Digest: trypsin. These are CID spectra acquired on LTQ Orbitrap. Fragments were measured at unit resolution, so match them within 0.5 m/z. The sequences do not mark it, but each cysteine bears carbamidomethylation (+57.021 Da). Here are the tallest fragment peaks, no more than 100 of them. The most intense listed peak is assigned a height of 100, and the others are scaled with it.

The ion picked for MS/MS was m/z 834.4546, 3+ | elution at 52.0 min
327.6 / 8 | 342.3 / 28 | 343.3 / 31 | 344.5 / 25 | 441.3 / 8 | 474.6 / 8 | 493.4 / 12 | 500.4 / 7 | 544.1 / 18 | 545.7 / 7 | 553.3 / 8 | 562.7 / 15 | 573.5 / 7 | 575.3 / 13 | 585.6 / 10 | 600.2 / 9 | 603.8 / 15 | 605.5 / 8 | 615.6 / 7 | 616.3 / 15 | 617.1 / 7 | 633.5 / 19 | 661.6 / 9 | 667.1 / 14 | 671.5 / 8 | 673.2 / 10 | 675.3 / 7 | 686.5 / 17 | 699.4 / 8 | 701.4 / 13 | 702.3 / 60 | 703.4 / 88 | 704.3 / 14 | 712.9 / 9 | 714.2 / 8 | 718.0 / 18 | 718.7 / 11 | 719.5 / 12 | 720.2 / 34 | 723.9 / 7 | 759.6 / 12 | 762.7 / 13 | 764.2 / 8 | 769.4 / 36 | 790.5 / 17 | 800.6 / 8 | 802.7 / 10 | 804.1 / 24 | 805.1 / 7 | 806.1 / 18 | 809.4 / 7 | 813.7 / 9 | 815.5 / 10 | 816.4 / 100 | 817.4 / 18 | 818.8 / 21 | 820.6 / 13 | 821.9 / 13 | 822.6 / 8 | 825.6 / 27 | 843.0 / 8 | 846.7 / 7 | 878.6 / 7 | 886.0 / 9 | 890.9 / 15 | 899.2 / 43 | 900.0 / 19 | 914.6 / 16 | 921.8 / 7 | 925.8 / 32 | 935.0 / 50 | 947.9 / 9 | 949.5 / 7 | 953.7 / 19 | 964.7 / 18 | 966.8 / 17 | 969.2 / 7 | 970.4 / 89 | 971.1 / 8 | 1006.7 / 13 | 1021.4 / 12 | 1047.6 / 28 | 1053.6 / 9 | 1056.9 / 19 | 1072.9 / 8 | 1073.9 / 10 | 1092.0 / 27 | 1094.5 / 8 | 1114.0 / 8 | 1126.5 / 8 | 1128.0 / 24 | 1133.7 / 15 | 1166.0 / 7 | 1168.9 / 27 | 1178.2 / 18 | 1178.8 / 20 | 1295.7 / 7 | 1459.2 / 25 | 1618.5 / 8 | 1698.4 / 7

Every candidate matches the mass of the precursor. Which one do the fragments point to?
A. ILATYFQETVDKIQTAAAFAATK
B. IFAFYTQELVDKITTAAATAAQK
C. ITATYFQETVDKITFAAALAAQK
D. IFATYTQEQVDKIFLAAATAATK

D; IFATYTQEQVDKIFLAAATAATK. Match counts for b and y ions: 10 for A, 5 for B, 9 for C and 18 for D.

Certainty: 90%
Peak identities: b17++ = 970.4, b16++ = 935.0, b15++ = 899.2, b13++ = 769.4, b19-H2O++ = 1047.6, b20++ = 1092.0, b21++ = 1128.0, y7+ = 633.5, b19++ = 1056.9, y18++ = 953.7, y10+ = 964.7, b22++ = 1178.2, y7-NH3+ = 616.3, y12++ = 603.8, b12++ = 712.9, b14++ = 843.0, y13+++ = 441.3, y7-NH3+ iso1 = 617.1